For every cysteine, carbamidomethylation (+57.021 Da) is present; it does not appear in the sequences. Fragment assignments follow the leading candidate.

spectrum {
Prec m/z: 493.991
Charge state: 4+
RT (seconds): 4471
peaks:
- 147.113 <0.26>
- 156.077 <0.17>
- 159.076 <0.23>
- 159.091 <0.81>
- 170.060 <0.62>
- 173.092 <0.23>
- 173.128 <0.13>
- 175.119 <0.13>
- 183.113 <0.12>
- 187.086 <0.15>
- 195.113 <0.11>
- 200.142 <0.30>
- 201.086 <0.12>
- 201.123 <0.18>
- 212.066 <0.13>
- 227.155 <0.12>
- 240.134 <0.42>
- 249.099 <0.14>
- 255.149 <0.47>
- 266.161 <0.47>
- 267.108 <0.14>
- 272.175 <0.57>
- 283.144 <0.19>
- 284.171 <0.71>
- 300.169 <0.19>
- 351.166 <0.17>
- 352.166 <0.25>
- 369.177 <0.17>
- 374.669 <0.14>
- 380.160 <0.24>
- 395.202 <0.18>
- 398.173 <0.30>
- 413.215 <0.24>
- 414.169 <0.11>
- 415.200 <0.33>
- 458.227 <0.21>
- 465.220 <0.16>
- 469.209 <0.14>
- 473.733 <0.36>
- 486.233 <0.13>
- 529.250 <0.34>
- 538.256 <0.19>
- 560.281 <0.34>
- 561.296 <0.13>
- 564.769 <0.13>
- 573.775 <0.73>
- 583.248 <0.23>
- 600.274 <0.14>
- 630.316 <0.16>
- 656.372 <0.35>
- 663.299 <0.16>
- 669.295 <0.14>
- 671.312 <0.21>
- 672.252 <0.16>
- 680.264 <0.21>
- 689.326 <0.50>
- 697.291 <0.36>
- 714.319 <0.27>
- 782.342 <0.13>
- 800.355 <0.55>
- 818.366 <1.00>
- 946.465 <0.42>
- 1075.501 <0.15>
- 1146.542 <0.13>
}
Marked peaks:
147.11 y_1 +K
284.17 y_2 +H
413.22 y_3 +E
560.28 y_4 +F
689.33 y_5 +E
818.37 y_6 +E
946.47 y_7 +K
473.73 y_7++
1075.50 y_8 +E
538.26 y_8++
1146.54 y_9 +A
573.78 y_9++
630.32 y_10++ +L
300.17 b_2 +WL
415.20 b_3 +D
486.23 b_4 +A
600.27 b_5 +N
714.32 b_6 +N
266.16 y_2-H2O
395.20 y_3-H2O
671.31 y_5-H2O
800.36 y_6-H2O
465.22 y_7-NH3++
529.25 y_8-H2O++
564.77 y_9-H2O++
583.25 b_5-NH3
697.29 b_6-NH3
272.18 a_2
173.09 int. AE-CO
201.09 int. AE
249.10 int. EH-H2O
267.11 int. EH
458.23 int. AEKE
159.09 imm W
ID: WLDANNLAEKEEFEHK, almost certain, 99%
Modified residues: none | Chemical formula: C88H129N23O29 | Measured neutral mass: 1971.935 Da

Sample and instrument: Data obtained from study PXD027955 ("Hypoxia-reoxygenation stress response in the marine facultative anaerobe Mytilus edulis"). Taxonomy: Mytilus edulis. Sample details: material: digestive gland mitochondria; extract: phosphoprotein enrichment; treatment: hypoxia-reoxygenation (10 min anoxia, 15 min reoxygenation). Proteolysis was carried out with trypsin. Which instrument? Q Exactive.